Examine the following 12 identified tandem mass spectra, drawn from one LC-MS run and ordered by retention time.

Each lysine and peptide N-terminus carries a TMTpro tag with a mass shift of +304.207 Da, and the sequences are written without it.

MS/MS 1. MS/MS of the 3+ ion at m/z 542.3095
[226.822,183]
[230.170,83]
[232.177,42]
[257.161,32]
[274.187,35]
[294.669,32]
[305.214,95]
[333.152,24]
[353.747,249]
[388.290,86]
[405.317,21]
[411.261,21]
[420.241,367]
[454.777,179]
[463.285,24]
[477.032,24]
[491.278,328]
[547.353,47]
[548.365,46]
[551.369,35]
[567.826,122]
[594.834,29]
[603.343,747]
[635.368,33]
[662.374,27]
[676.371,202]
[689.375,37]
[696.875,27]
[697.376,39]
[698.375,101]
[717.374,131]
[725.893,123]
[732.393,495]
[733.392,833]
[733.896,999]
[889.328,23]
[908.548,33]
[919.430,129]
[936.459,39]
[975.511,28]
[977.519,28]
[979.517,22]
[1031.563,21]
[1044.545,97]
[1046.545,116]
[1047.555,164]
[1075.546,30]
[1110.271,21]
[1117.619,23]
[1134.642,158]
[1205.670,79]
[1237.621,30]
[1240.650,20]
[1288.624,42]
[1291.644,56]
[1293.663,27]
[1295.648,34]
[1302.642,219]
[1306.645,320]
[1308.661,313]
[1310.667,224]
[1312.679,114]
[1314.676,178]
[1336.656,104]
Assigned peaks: 274.187 y2, 353.747 y3²⁺, 411.261 y4²⁺, 908.548 y5, 454.777 y5²⁺, 1134.642 y7, 567.826 y7²⁺, 1205.670 y8, 603.343 y8²⁺, 420.241 b1, 491.278 b2, 717.374 b4, 919.430 b6, 676.371 b7²⁺, 257.161 y2-NH3, 1117.619 y7-NH3, 594.834 y8-NH3²⁺, 463.285 a2, 689.375 a4, 635.368 internal SDK, 305.214 cleaved tag
Candidates, best first:
  DAPESDKVR: 99%
Modifications: only the fixed ones; Chemical formula: C57[13C]14H119N15[15N]4O23; Error: -0.7 ppm; Bond coverage: 6 of 8

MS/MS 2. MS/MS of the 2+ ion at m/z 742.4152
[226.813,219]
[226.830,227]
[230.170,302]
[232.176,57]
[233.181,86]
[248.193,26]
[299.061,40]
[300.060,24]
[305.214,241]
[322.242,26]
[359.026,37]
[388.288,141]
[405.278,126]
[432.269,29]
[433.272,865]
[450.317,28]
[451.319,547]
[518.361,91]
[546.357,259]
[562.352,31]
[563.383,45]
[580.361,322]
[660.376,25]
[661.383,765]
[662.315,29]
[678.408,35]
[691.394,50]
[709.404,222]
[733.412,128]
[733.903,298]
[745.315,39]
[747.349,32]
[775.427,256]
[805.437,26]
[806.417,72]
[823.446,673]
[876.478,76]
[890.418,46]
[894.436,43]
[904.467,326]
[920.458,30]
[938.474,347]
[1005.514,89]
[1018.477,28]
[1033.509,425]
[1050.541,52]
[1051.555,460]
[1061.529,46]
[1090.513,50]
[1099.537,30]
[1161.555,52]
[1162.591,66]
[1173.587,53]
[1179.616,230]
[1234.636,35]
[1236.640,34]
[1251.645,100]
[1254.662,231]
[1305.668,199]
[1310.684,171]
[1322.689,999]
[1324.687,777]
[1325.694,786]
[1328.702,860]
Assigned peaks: 451.319 y1, 580.361 y2, 709.404 y3, 823.446 y4, 938.474 y5, 1051.555 y6, 433.272 b1, 546.357 b2, 661.383 b3, 775.427 b4, 904.467 b5, 1033.509 b6, 562.352 y2-H2O, 691.394 y3-H2O, 805.437 y4-H2O, 806.417 y4-NH3, 920.458 y5-H2O, 405.278 a1, 518.361 a2, 876.478 a5, 1005.514 a6, 733.412 precursor-H2O²⁺, 733.903 precursor-NH3²⁺, 305.214 cleaved tag
Candidates, best first:
  QLDNEEK: 99%
Modifications: only the fixed ones; Chemical formula: C51[13C]14H108N12[15N]4O22; Error: -1.1 ppm; Bond coverage: 6 of 6

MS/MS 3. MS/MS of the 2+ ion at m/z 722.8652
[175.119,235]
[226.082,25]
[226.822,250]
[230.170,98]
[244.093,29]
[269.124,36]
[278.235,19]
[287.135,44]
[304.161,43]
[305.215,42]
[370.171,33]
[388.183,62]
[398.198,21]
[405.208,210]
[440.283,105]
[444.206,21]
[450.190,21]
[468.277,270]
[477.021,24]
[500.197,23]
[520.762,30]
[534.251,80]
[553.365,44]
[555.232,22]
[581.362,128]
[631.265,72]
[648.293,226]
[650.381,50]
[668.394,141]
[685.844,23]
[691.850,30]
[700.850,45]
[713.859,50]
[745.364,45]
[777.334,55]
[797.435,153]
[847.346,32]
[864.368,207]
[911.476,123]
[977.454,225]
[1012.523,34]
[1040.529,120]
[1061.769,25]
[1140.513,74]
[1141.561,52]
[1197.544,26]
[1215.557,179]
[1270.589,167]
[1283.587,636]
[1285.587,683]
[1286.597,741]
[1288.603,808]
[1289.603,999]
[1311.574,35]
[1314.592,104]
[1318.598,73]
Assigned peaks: 175.119 y1, 304.161 y2, 405.208 y3, 534.251 y4, 648.293 y5, 777.334 y6, 864.368 y7, 977.454 y8, 468.277 b1, 581.362 b2, 668.394 b3, 797.435 b4, 911.476 b5, 1040.529 b6, 1141.561 b7, 287.135 y2-NH3, 388.183 y3-NH3, 631.265 y5-NH3, 847.346 y7-NH3, 650.381 b3-H2O, 440.283 a1, 553.365 a2, 1012.523 a6, 713.859 precursor-H2O²⁺, 444.206 internal LSEN, 305.215 cleaved tag
Candidates, best first:
  YLSENETER: 99%
Modifications: only the fixed ones; Chemical formula: C55[13C]7H98N14[15N]2O23; Error: -0.5 ppm; Bond coverage: 8 of 8

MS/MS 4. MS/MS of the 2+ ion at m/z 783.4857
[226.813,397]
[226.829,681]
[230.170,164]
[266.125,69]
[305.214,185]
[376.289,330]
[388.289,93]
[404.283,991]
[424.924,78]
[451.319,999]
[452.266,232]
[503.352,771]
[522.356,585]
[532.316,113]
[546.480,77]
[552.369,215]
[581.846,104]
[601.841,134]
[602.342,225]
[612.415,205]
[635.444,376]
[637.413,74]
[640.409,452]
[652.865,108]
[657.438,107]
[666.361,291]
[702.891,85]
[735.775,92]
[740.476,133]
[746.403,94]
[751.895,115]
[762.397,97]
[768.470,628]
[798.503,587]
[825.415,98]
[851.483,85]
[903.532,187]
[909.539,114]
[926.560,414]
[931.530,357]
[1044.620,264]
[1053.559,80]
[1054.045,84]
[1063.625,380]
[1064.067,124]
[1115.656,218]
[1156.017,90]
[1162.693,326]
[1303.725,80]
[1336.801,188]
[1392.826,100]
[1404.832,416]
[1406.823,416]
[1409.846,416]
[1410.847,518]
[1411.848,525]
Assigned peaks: 451.319 y1, 522.356 y2, 635.444 y3, 798.503 y4, 926.560 y5, 1063.625 y6, 532.316 y6²⁺, 1162.693 y7, 581.846 y7²⁺, 404.283 b1, 503.352 b2, 640.409 b3, 768.470 b4, 931.530 b5, 1044.620 b6, 1115.656 b7, 909.539 y5-NH3, 376.289 a1, 612.415 a3, 740.476 a4, 903.532 a5, 266.125 internal HQ, 305.214 cleaved tag
Candidates, best first:
  VVHQYLAK: 99%
Modifications: only the fixed ones; Chemical formula: C61[13C]14H122N14[15N]4O17; Error: -1.1 ppm; Bond coverage: 7 of 7

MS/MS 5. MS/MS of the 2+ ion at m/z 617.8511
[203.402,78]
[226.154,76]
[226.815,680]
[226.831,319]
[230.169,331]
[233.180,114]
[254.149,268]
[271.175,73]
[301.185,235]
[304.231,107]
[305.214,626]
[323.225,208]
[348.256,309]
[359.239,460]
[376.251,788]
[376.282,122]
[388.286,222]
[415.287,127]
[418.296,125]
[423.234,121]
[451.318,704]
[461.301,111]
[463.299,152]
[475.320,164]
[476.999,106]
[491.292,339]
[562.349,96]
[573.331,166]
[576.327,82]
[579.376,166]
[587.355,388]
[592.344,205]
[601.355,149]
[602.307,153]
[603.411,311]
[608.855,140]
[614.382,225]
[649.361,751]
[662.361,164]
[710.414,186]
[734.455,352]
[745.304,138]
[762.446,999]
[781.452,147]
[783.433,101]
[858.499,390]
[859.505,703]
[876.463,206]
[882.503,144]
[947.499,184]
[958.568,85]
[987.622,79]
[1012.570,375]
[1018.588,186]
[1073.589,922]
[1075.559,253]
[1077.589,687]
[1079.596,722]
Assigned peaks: 359.239 y3, 573.331 y5, 418.296 b1, 662.361 b3, 876.463 b5, 947.499 b6, 271.175 y2-NH3, 608.855 precursor-H2O²⁺, 305.214 cleaved tag
Candidates, best first:
  IEDVDALR: 90%
Modifications: only the fixed ones; Chemical formula: C47[13C]7H92N12[15N]2O18; Error: -1.1 ppm; Bond coverage: 4 of 7

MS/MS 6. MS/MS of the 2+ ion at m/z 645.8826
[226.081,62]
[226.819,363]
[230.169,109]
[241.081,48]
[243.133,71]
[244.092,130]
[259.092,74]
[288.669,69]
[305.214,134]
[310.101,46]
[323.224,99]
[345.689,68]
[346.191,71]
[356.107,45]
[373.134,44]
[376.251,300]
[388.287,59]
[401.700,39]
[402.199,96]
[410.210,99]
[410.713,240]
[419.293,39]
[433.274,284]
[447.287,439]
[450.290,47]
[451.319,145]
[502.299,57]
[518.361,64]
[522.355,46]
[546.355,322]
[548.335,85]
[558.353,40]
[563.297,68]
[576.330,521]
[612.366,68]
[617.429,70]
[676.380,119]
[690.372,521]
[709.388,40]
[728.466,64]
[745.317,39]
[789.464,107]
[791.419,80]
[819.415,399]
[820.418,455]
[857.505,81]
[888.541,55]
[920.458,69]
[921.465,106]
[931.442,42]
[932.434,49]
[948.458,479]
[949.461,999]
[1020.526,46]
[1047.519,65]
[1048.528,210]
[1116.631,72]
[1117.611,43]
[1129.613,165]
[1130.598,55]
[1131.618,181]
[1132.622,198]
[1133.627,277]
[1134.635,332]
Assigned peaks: 502.299 y4, 728.466 y6, 857.505 y7, 563.297 b2, 676.380 b3, 789.464 b4, 888.541 b5, 1116.631 b7, 305.214 cleaved tag
Candidates, best first:
  EEIIVIDR: 90%
Modifications: only the fixed ones; Chemical formula: C51[13C]7H100N12[15N]2O18; Error: -0.7 ppm; Bond coverage: 6 of 7

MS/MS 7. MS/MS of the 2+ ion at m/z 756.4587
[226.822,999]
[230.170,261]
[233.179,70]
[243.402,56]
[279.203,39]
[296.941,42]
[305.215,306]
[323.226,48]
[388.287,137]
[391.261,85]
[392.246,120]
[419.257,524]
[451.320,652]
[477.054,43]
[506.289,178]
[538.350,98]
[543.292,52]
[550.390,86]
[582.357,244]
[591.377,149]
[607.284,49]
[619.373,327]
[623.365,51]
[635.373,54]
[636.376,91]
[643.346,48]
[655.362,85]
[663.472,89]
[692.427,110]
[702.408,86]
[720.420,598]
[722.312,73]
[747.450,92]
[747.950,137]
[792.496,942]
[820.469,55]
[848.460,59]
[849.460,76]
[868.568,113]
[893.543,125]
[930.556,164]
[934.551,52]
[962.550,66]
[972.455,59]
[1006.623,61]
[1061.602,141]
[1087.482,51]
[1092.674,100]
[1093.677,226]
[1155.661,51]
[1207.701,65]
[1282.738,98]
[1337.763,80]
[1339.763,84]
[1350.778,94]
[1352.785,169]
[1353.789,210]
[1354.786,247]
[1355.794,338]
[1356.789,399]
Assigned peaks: 451.320 y1, 582.357 y2, 792.496 y4, 893.543 y5, 1006.623 y6, 392.246 b1, 506.289 b2, 619.373 b3, 720.420 b4, 930.556 b6, 1061.602 b7, 702.408 b4-H2O, 591.377 a3, 692.427 a4, 747.450 precursor-H2O²⁺, 747.950 precursor-NH3²⁺, 305.215 cleaved tag
Candidates, best first:
  SNLTPLMK: 99%
Modifications: only the fixed ones; Chemical formula: C55[13C]14H120N12[15N]4O18S; Error: -0.7 ppm; Bond coverage: 6 of 7

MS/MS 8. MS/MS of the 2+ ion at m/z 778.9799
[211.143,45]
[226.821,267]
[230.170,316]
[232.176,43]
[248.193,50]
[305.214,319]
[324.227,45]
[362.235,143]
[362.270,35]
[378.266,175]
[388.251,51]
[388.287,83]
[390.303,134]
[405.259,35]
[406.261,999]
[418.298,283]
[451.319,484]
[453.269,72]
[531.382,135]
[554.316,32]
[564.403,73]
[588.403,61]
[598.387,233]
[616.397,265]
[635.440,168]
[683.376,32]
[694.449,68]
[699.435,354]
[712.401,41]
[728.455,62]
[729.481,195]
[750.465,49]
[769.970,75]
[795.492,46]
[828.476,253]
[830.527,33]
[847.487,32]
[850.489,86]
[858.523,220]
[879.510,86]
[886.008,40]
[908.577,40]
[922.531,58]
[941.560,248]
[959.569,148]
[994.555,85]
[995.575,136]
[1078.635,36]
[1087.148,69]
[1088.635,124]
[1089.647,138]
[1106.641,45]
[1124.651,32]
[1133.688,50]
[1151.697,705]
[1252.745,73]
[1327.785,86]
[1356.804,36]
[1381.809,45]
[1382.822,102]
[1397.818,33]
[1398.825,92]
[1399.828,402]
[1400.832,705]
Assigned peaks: 451.319 y1, 598.387 y2, 699.435 y3, 828.476 y4, 941.560 y5, 1151.697 y7, 406.261 b1, 616.397 b3, 729.481 b4, 858.523 b5, 959.569 b6, 1106.641 b7, 1133.688 y7-H2O, 1088.635 b7-H2O, 378.266 a1, 588.403 a3, 830.527 a5, 769.970 precursor-H2O²⁺, 211.143 internal PL, 324.227 internal PLL, 453.269 internal PLLE, 554.316 internal PLLET, 305.214 cleaved tag, 1089.647 b7-H2O M+1
Candidates, best first:
  TPLLETFK: 99%
Modifications: only the fixed ones; Chemical formula: C61[13C]14H123N11[15N]4O19; Error: -1.2 ppm; Bond coverage: 6 of 7
Likely interfering peptide: IIYTLKDEDAIK, charge 3, m/z 778.81; its peaks: 531.382 b2, 564.403 y2, 635.440 y3, 694.449 b3, 750.465 y4, 795.492 b4, 879.510 y5, 908.577 b5

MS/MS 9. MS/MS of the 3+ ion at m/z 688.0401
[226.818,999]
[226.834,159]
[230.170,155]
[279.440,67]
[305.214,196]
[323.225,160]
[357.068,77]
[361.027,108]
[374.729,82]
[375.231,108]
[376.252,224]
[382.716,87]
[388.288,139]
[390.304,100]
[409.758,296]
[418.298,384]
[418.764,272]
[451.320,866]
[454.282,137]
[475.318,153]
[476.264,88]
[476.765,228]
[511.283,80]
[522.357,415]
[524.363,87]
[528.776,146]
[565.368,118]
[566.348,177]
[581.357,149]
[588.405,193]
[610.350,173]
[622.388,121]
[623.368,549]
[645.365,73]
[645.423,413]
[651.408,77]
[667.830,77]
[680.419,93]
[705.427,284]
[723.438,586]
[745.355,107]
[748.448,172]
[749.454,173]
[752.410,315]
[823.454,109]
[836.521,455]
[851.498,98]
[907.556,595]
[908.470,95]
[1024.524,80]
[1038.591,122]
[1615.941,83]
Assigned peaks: 451.320 y1, 566.348 y2, 623.368 y3, 752.410 y4, 823.454 y5, 1024.524 y7, 418.298 b1, 565.368 b2, 622.388 b3, 723.438 b4, 836.521 b5, 907.556 b6, 1038.591 b7, 705.427 b4-H2O, 390.304 a1, 305.214 cleaved tag
Candidates, best first:
  LFGTLAMNSAEGDK: 99%
Modifications: only the fixed ones; Chemical formula: C78[13C]14H150N18[15N]4O28S; Error: -3.7 ppm; Bond coverage: 12 of 13

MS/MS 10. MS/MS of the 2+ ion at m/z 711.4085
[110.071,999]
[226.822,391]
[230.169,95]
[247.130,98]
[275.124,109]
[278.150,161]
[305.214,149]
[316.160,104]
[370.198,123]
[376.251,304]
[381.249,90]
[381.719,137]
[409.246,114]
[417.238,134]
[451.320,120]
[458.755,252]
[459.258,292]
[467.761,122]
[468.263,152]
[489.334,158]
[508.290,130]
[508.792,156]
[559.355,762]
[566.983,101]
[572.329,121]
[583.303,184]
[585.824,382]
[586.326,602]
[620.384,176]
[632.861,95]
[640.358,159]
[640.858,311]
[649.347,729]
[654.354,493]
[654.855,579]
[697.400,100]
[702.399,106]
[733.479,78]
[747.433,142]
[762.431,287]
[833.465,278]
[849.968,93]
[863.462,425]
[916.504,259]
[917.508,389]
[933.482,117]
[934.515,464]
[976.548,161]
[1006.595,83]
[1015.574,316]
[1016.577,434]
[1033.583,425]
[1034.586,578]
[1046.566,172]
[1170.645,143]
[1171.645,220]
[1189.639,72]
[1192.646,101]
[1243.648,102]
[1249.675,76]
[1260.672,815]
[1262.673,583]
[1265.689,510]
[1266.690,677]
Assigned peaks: 559.355 y5, 933.482 y8, 1046.566 y9, 376.251 b1, 489.334 b2, 863.462 b5, 976.548 b6, 316.160 y3-NH3, 702.399 precursor-H2O²⁺, 305.214 cleaved tag
Candidates, best first:
  ALMQDLLTGR: 90%
Modifications: only the fixed ones; Chemical formula: C55[13C]7H109N15[15N]2O18S; Error: -0.6 ppm; Bond coverage: 4 of 9

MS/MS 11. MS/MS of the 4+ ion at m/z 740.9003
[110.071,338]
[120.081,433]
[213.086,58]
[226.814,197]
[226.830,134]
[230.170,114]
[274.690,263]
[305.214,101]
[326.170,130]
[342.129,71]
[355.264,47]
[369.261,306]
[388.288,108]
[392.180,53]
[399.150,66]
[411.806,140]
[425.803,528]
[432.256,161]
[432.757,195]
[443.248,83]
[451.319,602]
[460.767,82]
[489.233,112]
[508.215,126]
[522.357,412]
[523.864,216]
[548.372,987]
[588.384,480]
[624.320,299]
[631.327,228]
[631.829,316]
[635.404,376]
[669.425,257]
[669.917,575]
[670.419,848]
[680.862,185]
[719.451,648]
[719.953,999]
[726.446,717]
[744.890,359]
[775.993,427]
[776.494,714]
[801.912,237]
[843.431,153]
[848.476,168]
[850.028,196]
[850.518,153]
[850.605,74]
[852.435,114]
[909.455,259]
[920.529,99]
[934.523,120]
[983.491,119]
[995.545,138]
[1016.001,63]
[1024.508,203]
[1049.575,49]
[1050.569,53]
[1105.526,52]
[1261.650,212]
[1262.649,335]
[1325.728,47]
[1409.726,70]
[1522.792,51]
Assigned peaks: 451.319 y1, 548.372 y2, 274.690 y2²⁺, 635.404 y3, 848.476 b7, 995.545 b8, 624.320 b10²⁺, 680.862 b11²⁺, 744.890 b12²⁺, 801.912 b13²⁺, 852.435 b14²⁺, 909.455 b15²⁺, 843.431 b14-H2O²⁺, 1024.508 b17-H2O²⁺, 110.071 immonium H, 120.081 immonium F, 305.214 cleaved tag
Candidates, best first:
  TTGGGAVFHDLQNTNFTFLSPK: 99%
Modifications: only the fixed ones; Chemical formula: C122[13C]14H208N30[15N]4O39; Error: +1.1 ppm; Bond coverage: 11 of 21

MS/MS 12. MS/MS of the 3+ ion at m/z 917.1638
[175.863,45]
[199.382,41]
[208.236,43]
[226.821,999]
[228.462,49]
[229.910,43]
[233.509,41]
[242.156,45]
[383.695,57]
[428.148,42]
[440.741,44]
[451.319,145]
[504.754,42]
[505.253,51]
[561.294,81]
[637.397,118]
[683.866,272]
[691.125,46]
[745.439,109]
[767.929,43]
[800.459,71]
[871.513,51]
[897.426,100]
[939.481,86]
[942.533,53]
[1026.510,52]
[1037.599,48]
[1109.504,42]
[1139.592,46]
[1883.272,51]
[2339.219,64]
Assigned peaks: 451.319 y1, 637.397 y2, 800.459 y3, 942.533 y5, 939.481 b6, 1026.510 b7, 1139.592 b8, 683.866 y10-NH3²⁺
Candidates, best first:
  FSSQGQSLNILAGAEAAYWK: 90%
Modifications: only the fixed ones; Chemical formula: C113[13C]14H195N27[15N]4O36; Error: -1.3 ppm; Bond coverage: 7 of 19

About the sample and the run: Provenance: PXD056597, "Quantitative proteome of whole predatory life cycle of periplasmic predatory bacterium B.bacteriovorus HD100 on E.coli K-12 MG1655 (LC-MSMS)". The sample was obtained from Bdellovibrio bacteriovorus HD100. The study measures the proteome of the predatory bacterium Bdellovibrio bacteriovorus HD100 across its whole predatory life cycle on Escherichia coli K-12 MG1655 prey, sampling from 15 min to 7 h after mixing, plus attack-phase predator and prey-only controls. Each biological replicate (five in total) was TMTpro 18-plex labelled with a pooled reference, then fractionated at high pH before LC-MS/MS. Recorded for this sample: strain: HD100 and K-12 MG1655; material: cell pellet; genotype: wild type; medium: Ca/HEPES buffer. Protein cleavage by trypsin. Spectrometer: Orbitrap Fusion Lumos.